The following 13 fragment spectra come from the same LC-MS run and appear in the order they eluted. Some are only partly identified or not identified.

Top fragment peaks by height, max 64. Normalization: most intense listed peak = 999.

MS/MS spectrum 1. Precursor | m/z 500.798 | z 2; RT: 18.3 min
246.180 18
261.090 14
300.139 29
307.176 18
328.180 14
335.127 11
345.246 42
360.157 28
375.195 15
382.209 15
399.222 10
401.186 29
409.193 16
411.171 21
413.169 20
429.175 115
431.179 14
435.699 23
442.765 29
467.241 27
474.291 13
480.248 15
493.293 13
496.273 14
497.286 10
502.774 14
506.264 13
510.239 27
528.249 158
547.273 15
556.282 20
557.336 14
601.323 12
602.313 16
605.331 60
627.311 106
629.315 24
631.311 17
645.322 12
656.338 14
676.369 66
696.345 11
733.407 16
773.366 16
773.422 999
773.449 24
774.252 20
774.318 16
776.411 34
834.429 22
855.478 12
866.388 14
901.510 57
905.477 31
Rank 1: VKPAMEVVK
Match probability: 99%
Other candidates: nothing close
Monoisotopic mass: 999.5787 Da | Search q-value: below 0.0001
Peak identities:
y2: 246.180
ME internal: 261.090
PAM internal: 300.139
y3: 345.246
MEV internal: 360.157
y4: 474.291
PAMEV internal: 528.249
y5: 605.331
PAMEVV internal: 627.311
b6: 656.338
y6: 676.369
y7: 773.422
y8: 901.510

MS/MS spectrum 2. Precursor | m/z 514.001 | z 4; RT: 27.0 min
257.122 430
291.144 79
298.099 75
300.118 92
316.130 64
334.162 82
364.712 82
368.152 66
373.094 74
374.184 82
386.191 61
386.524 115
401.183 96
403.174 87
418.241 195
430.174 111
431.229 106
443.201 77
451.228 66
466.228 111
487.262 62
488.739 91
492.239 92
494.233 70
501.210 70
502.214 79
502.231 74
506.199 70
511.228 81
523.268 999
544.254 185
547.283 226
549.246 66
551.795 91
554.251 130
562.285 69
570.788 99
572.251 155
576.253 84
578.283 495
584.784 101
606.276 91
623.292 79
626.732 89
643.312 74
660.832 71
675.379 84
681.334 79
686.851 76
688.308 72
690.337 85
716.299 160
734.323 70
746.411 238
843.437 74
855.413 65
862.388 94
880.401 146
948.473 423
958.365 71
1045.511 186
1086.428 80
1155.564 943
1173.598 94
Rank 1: GAGAQGFSGFQPSDAKEKDR
Match probability: 99%
Other candidates: nothing close
Monoisotopic mass: 2051.9661 Da | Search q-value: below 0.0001
Peak identities:
b4: 257.122
PSD internal: 300.118
y6-H2O++: 364.712
b5-NH3: 368.152
y3: 418.241
y7++: 431.229
y8-NH3++: 466.228
y9++: 523.268
y4: 547.283
b7-NH3: 572.251
y10-H2O++: 578.283
y17+++: 623.292
y11++: 660.832
y5: 675.379
b9-NH3: 716.299
y6: 746.411
y7-H2O: 843.437
b10-H2O: 862.388
b10: 880.401
y8: 948.473
y9: 1045.511
y10-H2O: 1155.564
y10: 1173.598

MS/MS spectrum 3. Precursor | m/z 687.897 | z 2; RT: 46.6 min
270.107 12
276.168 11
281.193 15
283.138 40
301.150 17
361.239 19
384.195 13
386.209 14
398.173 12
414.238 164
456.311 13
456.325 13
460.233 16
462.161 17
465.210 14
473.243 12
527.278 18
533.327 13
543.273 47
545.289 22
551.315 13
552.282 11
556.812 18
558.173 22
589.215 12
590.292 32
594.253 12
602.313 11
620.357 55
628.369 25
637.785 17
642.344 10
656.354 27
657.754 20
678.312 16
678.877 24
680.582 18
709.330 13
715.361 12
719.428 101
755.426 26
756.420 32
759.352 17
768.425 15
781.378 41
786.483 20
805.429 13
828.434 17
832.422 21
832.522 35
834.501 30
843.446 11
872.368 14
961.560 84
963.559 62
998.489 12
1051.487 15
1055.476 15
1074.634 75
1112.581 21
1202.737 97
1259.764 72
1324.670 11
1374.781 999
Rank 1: DGKIEIVSTATIK
Match probability: 99%
Other candidates: nothing close
Monoisotopic mass: 1373.7766 Da | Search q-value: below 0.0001
Peak identities:
b3-H2O: 283.138
b3: 301.150
y3: 361.239
b4: 414.238
y5: 533.327
b5: 543.273
y6: 620.357
b6: 656.354
p-H2O++: 678.877
y7: 719.428
b7: 755.426
y8: 832.522
y9: 961.560
y10: 1074.634
y11: 1202.737
y12: 1259.764
p: 1374.781

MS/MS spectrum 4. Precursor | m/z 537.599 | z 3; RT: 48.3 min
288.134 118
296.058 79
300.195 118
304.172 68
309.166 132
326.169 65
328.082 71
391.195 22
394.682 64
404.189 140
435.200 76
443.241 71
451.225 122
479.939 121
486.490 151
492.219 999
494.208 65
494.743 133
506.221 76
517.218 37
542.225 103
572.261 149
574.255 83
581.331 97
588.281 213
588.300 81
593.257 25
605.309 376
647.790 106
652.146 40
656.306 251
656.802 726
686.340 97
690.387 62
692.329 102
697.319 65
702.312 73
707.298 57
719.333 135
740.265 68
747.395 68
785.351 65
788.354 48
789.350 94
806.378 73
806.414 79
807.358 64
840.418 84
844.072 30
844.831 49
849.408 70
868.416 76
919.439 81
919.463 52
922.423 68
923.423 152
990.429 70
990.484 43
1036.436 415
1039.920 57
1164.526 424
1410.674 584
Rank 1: SIVFKDDNSLGMER
Match probability: 99%
Other candidates: nothing close
Monoisotopic mass: 1609.7770 Da | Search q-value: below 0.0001
Peak identities:
b3: 300.195
FKD internal: 391.195
y7-H2O++: 394.682
y3: 435.200
b8-H2O++: 451.225
y4: 492.219
b9-H2O++: 494.743
y10-NH3++: 574.255
y5-NH3: 588.281
y5: 605.309
y11-NH3++: 647.790
y11++: 656.306
b6: 690.387
y6: 692.329
y12-NH3++: 697.319
y7-NH3: 789.350
y7: 806.378
b8: 919.463
y9: 1036.436
y10: 1164.526
y12: 1410.674

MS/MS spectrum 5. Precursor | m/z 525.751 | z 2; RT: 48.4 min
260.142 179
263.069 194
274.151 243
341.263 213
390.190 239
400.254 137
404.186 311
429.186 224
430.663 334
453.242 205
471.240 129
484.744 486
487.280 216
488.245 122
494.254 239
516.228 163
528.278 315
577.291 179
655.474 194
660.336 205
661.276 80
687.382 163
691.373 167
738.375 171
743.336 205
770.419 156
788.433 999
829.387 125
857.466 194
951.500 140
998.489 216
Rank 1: DM[Oxidation]PGFSVGPK
Match probability: 90%
Other candidates: nothing close
Monoisotopic mass: 1049.4852 Da | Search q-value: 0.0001
Peak identities:
b2: 263.069
y4: 400.254
y5: 487.280
y7: 691.373
b8-CH4SO: 743.336
y8-H2O: 770.419
y8: 788.433

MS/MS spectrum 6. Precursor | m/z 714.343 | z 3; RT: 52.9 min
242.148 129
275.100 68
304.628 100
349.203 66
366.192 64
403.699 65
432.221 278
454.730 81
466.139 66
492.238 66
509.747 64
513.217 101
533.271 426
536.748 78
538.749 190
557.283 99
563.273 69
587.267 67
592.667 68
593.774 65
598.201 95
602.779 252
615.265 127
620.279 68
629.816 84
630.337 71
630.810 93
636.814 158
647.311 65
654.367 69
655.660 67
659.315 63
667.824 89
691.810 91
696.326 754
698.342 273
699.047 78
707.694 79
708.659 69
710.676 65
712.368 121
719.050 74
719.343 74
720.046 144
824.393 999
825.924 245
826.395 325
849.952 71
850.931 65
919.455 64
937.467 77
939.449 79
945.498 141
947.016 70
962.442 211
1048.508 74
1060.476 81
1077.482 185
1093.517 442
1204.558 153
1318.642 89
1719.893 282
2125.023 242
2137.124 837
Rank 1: GEEELKEFNQIQYTDAAR
Match probability: 90%
Other candidates: nothing close
Monoisotopic mass: 2140.0073 Da | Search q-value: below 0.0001
Peak identities:
y7-H2O++: 403.699
y4: 432.221
y5: 533.271
b9++: 538.749
b10-H2O++: 593.774
b10++: 602.779
b11++: 659.315
y6: 696.326
p-NH3+++: 708.659
y12-H2O++: 719.343
y7: 824.393
y8-H2O: 919.455
y8: 937.467
b16-H2O++: 939.449
b8: 962.442
y9-NH3: 1048.508
b10: 1204.558

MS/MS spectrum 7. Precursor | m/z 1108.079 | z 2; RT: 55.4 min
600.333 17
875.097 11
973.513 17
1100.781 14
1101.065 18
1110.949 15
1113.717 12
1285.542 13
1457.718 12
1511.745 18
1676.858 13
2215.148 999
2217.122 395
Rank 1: TGIAISGKSDHQDFSGIGAVVR
Match probability: 60%
Other candidates: nothing close
Peak identities:
b7: 600.333
b14: 1457.718
p: 2215.148

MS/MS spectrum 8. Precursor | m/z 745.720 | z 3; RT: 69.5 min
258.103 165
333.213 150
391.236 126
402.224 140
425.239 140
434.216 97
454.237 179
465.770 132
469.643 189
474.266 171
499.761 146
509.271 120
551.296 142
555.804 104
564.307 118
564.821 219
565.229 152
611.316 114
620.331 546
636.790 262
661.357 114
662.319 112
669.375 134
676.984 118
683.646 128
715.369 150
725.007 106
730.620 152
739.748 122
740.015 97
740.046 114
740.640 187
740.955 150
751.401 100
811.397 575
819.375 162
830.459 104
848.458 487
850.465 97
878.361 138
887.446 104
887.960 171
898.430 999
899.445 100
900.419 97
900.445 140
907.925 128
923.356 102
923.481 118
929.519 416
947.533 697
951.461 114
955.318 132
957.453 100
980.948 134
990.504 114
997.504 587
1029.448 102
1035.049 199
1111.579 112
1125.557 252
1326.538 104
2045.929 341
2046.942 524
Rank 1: NTVHVPVTVYQVSGEYAMIK
Match probability: 90%
Other candidates: nothing close
Monoisotopic mass: 2234.1405 Da | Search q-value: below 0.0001
Peak identities:
y3: 391.236
b4-H2O: 434.216
b9++: 474.266
b5: 551.296
b10++: 555.804
b11-NH3++: 611.316
b12++: 669.375
p-NH3+++: 740.046
y7: 811.397
b8-H2O: 830.459
b8: 848.458
b16++: 887.446
y8: 898.430
b9-H2O: 929.519
b9: 947.533
y9: 997.504
y10: 1125.557

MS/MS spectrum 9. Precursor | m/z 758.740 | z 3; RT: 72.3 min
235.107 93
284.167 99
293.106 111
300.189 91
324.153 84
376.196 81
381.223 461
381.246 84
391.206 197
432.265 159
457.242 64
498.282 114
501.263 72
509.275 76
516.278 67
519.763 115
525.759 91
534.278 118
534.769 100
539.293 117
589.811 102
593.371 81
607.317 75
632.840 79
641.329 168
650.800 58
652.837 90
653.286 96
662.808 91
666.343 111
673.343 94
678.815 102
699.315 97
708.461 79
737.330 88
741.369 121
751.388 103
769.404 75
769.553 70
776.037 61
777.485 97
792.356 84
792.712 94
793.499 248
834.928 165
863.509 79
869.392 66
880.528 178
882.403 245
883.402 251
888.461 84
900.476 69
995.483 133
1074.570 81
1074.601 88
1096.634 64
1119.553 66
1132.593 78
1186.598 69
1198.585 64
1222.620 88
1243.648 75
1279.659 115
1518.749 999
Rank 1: KFDFDTQIALTNSSIVIPHK
Match probability: 90%
Other candidates: nothing close
Monoisotopic mass: 2273.2056 Da | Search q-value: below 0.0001
Peak identities:
y2: 284.167
SIV internal: 300.189
y3: 381.223
y5: 593.371
b5: 653.286
b13++: 741.369
y7: 793.499
y8-NH3: 863.509
y8: 880.528
b7: 882.403
b7 iso1: 883.402
b8: 995.483

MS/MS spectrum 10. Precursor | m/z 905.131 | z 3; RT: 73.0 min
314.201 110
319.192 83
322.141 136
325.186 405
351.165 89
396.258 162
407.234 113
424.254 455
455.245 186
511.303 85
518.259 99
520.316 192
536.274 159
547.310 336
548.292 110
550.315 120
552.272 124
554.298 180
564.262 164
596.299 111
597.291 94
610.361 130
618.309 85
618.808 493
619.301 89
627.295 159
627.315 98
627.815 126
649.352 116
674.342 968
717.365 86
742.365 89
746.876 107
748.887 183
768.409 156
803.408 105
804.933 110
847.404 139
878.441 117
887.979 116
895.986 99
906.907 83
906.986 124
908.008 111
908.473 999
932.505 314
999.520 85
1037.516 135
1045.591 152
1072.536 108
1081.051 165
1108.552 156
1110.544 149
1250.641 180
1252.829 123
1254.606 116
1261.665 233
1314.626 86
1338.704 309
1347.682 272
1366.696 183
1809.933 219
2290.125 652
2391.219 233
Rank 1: NPLVEYELGHTLPAAAEPETAYLSK
Match probability: 90%
Other candidates: nothing close
Monoisotopic mass: 2712.3647 Da | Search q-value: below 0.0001
Peak identities:
b3: 325.186
a4: 396.258
b4-NH3: 407.234
b4: 424.254
b5-NH3: 536.274
b11-H2O++: 618.309
b11-NH3++: 618.808
b11++: 627.315
b11++ iso1: 627.815
y13++: 674.342
b15++: 803.408
y17++: 878.441
y8: 908.473
y19++: 999.520
y9: 1037.516
y20-NH3++: 1072.536
y20++: 1081.051
y10: 1108.552
y12: 1250.641
a12: 1338.704
y13: 1347.682
b12: 1366.696
y21: 2290.125
Probably mixed in: SLIYATDINATVLDTAK (2+, m/z 904.98): y5 547.310, b6 649.352, y9 932.505, y10 1045.591, y12 1261.665

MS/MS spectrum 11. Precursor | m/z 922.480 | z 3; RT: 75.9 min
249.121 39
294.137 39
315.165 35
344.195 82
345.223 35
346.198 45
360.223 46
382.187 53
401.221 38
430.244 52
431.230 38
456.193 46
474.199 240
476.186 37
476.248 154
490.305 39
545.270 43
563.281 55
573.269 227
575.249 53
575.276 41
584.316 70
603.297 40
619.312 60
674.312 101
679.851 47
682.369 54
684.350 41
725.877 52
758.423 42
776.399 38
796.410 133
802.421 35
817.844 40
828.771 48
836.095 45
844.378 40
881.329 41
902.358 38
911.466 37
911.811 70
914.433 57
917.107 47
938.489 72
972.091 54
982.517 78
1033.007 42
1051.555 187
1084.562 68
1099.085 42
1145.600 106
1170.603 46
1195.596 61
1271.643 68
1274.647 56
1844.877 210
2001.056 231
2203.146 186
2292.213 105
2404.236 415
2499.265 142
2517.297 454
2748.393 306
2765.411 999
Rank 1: FTLNSTTSTGEIVISYLGYENKTVK
Match probability: 90%
Other candidates: nothing close
Monoisotopic mass: 2764.4171 Da | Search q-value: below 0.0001
Peak identities:
b2: 249.121
LNS internal: 315.165
b3-H2O: 344.195
b4: 476.248
b5-H2O: 545.270
b5: 563.281
y8: 938.489
y19++: 1051.555
y21++: 1145.600
y18: 2001.056
y20: 2203.146
y22: 2404.236
y23-H2O: 2499.265
y23: 2517.297
p: 2765.411

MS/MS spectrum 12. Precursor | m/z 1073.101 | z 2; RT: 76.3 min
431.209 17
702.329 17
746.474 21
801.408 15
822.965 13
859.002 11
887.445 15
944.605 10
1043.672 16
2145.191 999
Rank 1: MQVAASNALSEVVVTSLGIKK
Match probability: 90%
Other candidates: nothing close
Monoisotopic mass: 2144.1875 Da | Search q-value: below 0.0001
Peak identities:
b7: 702.329
y7: 746.474
y16++: 822.965
y9: 944.605
y10: 1043.672

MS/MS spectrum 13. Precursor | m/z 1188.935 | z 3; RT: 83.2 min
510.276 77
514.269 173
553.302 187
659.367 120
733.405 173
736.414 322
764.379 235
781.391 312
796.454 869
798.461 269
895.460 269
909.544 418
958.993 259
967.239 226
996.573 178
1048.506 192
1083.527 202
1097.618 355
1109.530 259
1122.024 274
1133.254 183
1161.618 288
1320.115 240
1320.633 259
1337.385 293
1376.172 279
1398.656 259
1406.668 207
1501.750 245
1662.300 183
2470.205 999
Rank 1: GFVYVNTPIITGADAEGAGEMFQVTSLPLDNLPK
Match probability: 60%
Other candidates: nothing close
Peak identities:
PLDNL internal: 553.302
y13++: 736.414
b7: 781.391
y7: 796.454
y8: 909.544
y18++: 958.993
y9: 996.573
y10: 1097.618
b15-H2O: 1501.750

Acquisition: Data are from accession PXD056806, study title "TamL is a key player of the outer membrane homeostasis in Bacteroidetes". Origin (species): Flavobacterium johnsoniae. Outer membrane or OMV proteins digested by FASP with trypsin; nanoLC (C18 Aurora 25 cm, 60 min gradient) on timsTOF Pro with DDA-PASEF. Conditions of this sample: medium: CYE medium. The proteins had been digested by trypsin. Acquisition instrument: timsTOF Pro.